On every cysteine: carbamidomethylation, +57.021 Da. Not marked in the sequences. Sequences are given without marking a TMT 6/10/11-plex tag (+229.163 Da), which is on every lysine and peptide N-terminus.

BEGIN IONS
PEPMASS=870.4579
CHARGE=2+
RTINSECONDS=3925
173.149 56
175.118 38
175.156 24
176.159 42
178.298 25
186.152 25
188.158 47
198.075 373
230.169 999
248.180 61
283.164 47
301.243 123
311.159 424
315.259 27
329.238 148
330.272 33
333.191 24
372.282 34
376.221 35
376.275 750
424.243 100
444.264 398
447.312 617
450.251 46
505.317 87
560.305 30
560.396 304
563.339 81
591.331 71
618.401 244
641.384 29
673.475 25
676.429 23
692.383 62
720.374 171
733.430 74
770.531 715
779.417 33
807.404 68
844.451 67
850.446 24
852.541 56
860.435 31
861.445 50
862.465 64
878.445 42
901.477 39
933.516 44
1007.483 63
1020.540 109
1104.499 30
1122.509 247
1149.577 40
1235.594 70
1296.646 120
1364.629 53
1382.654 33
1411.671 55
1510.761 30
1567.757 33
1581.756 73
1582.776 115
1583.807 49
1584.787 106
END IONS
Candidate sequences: {"VDFESAEDLEK": "secure"}
Explained intensity: 54%
Termini: one end was not made by the enzyme
Fragment ions:
mz,ion
230.169,tag ion
301.243,a1+
329.238,b1+
376.275,y1+
444.264,b2+
505.317,y2+
563.339,a3+
591.331,b3+
618.401,y3+
692.383,a4+
720.374,b4+
733.430,y4+
807.404,b5+
844.451,y5-H2O+
850.446,a6+
860.435,b6-H2O+
861.445,parent-H2O++
862.465,y5+
878.445,b6+
933.516,y6+
1007.483,b7+
1020.540,y7+
1104.499,b8-H2O+
1122.509,b8+
1149.577,y8+
1235.594,b9+
1296.646,y9+
1364.629,b10+
1411.671,y10+

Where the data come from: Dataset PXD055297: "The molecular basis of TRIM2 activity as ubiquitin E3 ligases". Organisms in this study: Homo sapiens and Mus musculus. Recorded for this sample: method: TMT isobaric labelling, high pH reversed-phase fractionation, nanoLC-MS/MS DDA; fraction: fraction 7. The protease here was trypsin. Fragmentation used: HCD.